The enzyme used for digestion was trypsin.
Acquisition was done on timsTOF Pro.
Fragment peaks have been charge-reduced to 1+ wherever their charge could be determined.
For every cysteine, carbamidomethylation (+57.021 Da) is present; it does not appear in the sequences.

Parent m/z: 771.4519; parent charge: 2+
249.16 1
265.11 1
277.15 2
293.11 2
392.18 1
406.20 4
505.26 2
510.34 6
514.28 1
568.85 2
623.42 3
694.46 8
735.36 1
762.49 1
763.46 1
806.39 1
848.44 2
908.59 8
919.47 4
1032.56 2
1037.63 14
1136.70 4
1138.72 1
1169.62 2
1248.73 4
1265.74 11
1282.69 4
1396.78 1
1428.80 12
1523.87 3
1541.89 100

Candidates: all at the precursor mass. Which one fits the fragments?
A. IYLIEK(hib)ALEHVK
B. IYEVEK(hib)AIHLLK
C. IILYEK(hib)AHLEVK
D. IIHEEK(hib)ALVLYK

IYEVEK(hib)AIHLLK, labeled B. b and y ion matches: 3 for A, 17 for B, 1 for C and 1 for D.

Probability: 90%
Marked peaks: 249.16 -> a2 | 277.15 -> b2 | 293.11 -> internal YE | 406.20 -> b3 | 505.26 -> b4 | 510.34 -> y4 | 568.85 -> y9(2+) | 623.42 -> y5 | 694.46 -> y6 | 848.44 -> b6 | 908.59 -> y7 | 919.47 -> b7 | 1032.56 -> b8 | 1037.63 -> y8 | 1136.70 -> y9 | 1169.62 -> b9 | 1248.73 -> y10-NH3 | 1265.74 -> y10 | 1282.69 -> b10 | 1428.80 -> y11 | 1541.89 -> precursor